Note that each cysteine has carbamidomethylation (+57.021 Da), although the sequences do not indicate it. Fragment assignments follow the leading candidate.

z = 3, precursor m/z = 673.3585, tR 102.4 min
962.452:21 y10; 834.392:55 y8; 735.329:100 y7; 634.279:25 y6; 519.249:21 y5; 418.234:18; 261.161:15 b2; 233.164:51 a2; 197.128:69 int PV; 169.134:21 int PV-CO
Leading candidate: FLPVIVNTATGAVTDNNSGK
Assignment confidence: 0.90
Mods: none
Molecular formula: C88H144N24O30
Calculated monoisotopic mass: 2017.0480 Da
Matched intensity: 96%
Bonds covered: 6 of 19
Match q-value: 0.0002
Source protein: Fibrocystin-L (CHLRE_07g340450v5, A0A2K3DKH4)
Position in protein: 1976-1995
Organism: Chlamydomonas reinhardtii
Measured neutral mass: 2017.054 Da
Order not fixed by the main ion series: F1-L2, P3-T10, G11-A12, N16-K20

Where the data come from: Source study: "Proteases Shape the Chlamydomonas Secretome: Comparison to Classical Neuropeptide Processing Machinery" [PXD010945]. The sample comes from Chlamydomonas reinhardtii. Protein cleavage by trypsin. Instrument = Orbitrap Fusion.